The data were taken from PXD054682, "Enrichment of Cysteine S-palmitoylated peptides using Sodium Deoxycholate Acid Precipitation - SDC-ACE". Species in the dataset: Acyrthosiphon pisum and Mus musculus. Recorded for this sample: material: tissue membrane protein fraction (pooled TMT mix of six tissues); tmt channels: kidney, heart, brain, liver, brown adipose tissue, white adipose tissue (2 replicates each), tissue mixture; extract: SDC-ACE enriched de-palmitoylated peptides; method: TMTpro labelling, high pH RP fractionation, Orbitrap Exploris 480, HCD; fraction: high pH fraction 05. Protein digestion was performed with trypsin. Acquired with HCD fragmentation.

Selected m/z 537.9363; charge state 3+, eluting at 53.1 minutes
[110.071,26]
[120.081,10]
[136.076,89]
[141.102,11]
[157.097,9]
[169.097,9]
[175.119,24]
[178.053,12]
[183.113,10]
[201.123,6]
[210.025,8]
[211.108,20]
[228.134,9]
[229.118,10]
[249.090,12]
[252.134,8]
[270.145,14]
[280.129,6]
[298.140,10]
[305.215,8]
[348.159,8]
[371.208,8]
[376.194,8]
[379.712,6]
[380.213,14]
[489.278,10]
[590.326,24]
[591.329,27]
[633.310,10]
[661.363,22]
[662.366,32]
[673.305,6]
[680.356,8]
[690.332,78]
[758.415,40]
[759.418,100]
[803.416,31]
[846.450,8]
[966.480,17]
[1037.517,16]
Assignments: y1 (175.119), y5 (633.310), y6 (690.332), y7 (803.416), y8 (966.480), y9 (1037.517), b2 (249.090), b3 (348.159), y6-NH3 (673.305), internal TV-H2O (183.113), internal TV (201.123), internal VQ (228.134), imm(H) (110.071), imm(Y) (136.076)
Ranking: {"M(ox)TVVQAYIGGTHYR": "99%"}
PTMs: oxidation on M1
Chemical formula: C71H110N20O21S
Calculated mass: 1610.7875 Da
Precursor mass error: -0.3 ppm
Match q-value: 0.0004
From protein: Plasma membrane calcium-transporting ATPase 4 (Atp2b4, Q6Q477)
Location: 476-489
Species: Mus musculus
Neutral mass: 1610.787 Da
Stretches of unproven order: M1-T2, V4-Q5, G10-Y13